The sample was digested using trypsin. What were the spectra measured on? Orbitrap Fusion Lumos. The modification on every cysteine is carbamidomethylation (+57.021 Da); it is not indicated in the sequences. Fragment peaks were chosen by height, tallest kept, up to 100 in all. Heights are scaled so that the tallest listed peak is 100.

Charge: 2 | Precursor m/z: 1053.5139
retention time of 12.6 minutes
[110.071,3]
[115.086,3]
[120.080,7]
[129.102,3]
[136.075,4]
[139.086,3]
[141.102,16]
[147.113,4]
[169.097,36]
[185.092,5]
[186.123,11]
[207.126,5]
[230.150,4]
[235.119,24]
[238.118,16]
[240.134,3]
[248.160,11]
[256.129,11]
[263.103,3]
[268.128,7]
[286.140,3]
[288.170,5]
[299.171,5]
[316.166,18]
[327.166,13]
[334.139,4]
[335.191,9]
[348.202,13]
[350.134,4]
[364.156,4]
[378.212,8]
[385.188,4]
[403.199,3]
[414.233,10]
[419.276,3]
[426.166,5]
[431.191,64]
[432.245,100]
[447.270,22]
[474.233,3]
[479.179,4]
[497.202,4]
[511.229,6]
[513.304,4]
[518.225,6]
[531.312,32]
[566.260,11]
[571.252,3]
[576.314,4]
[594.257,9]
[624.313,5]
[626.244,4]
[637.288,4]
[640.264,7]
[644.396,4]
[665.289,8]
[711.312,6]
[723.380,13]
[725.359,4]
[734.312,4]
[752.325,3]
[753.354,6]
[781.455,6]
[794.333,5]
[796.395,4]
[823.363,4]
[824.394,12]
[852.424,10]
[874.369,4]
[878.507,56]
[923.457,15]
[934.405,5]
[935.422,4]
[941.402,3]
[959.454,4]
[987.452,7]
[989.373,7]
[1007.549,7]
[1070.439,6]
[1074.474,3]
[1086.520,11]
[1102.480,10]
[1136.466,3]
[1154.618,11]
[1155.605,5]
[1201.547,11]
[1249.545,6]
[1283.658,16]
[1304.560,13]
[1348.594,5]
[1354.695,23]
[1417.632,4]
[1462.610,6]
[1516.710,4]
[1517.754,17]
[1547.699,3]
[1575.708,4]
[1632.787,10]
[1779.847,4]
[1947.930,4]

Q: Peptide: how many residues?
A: Residues: 19.

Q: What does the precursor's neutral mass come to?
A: 2105.013 Da. Working: subtract the proton mass 1.00728 from the m/z, then multiply by 2.

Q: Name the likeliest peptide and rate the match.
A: ASPAFDYAEFEPHIVPSTK, 0.99

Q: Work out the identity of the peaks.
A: y1 (147.113), y2 (248.160), y3 (335.191), y4 (432.245), y5 (531.312), y6 (644.396), y7 (781.455), y8 (878.507), y9 (1007.549), y10 (1154.618), y11 (1283.658), y12 (1354.695), y13 (1517.754), y14 (1632.787), y15 (1779.847), y17 (1947.930), b3 (256.129), b4 (327.166), b5 (474.233), b7 (752.325), b8 (823.363), b13 (1462.610), b14 (1575.708), y1-H2O (129.102), y2-H2O (230.150), y4-H2O (414.233), y5-H2O (513.304), b3-H2O (238.118), b6-H2O (571.252), b7-H2O (734.312), a4 (299.171), int PA-CO (141.102), int PA (169.097), int SP (185.092), int PH-CO (207.126), int PH (235.119), int FD (263.103), int PST-H2O (268.128), int PST (286.140), int PAF (316.166), int AFD (334.139), int PHI (348.202), int DYA (350.134), int SPAF (403.199), int FDY (426.166), int PAFD (431.191), int PHIV (447.270), int DYAE (479.179), int AFDY (497.202), int FEPH (511.229), int PAFDY (594.257), int PAFDYA (665.289), Imm-H (110.071), Imm-F (120.080), Imm-Y (136.075)

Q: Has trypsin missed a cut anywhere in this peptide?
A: Zero missed sites.

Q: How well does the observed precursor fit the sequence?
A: Against the calculated m/z of 1053.5126, the error is +1.3 ppm.